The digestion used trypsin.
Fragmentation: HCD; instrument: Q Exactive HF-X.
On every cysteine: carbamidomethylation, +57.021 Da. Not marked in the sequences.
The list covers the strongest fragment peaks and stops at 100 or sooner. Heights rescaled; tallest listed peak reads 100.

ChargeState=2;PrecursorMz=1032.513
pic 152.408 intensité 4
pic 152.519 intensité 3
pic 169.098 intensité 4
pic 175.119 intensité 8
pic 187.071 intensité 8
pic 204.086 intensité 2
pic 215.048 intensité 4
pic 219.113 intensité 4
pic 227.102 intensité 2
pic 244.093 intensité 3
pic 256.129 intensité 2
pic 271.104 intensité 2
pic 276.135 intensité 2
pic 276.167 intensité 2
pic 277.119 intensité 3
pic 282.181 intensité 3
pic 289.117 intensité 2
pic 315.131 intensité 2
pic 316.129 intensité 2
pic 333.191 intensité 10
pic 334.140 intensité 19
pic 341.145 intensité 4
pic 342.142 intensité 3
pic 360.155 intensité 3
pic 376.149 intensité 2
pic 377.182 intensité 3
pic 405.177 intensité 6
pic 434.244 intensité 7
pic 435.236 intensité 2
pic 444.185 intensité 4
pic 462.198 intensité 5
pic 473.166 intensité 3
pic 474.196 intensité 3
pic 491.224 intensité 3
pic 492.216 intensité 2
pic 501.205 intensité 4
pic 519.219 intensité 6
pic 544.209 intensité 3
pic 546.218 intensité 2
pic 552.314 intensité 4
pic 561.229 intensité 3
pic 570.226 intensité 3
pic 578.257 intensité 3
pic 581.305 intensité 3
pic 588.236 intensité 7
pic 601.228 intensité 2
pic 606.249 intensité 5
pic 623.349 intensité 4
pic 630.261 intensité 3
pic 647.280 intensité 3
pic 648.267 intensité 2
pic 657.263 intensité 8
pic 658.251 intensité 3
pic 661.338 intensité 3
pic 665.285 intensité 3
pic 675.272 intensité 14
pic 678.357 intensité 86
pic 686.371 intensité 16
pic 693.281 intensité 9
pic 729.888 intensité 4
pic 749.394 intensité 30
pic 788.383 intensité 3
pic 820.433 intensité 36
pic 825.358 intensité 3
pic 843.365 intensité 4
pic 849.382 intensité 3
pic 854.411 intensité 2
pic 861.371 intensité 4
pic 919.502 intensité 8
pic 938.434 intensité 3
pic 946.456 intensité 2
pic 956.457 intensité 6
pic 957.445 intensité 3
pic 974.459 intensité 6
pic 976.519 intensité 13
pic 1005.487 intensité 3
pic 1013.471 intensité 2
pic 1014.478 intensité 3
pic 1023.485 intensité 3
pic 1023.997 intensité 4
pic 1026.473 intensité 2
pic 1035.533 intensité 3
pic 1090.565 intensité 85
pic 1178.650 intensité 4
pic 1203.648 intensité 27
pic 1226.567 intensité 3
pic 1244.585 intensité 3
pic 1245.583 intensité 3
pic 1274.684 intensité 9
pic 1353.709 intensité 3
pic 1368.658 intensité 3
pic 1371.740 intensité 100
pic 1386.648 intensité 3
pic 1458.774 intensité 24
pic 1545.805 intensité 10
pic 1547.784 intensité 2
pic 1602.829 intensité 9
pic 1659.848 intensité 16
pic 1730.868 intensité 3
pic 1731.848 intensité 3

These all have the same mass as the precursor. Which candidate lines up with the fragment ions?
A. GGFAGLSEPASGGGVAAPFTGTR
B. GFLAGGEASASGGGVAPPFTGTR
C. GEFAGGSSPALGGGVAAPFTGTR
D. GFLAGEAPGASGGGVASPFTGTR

Select C (GEFAGGSSPALGGGVAAPFTGTR). b and y ions matched in the spectrum: 15 for A, 8 for B, 31 for C and 9 for D.

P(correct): 99%
Assigned peaks:
y1: 175.119
y2: 276.167
y3: 333.191
y5: 581.305
y6: 678.357
y7: 749.394
y8: 820.433
y9: 919.502
y10: 976.519
y12: 1090.565
y13: 1203.648
y14: 1274.684
y15: 1371.740
y15 2+: 686.371
y16: 1458.774
y16 2+: 729.888
y17: 1545.805
y18: 1602.829
y19: 1659.848
y20: 1730.868
b2: 187.071
b3: 334.140
b4: 405.177
b5: 462.198
b6: 519.219
b7: 606.249
b8: 693.281
b10: 861.371
b11: 974.459
b15: 1244.585
b20: 1731.848
y6-NH3: 661.338
b3-H2O: 316.129
b5-H2O: 444.185
b6-H2O: 501.205
b7-H2O: 588.236
b8-H2O: 675.272
b10-H2O: 843.365
b11-H2O: 956.457
b12-H2O: 1013.471
b17-H2O: 1368.658
a4: 377.182
a6: 491.224
a7: 578.257
a8: 665.285
parent-NH3 2+: 1023.997
internal PA: 169.098
internal FA: 219.113
internal SPA: 256.129
internal FAG: 276.135
internal EF: 277.119
internal PAL: 282.181
internal GGSS: 289.117
b15 isotope: 1245.583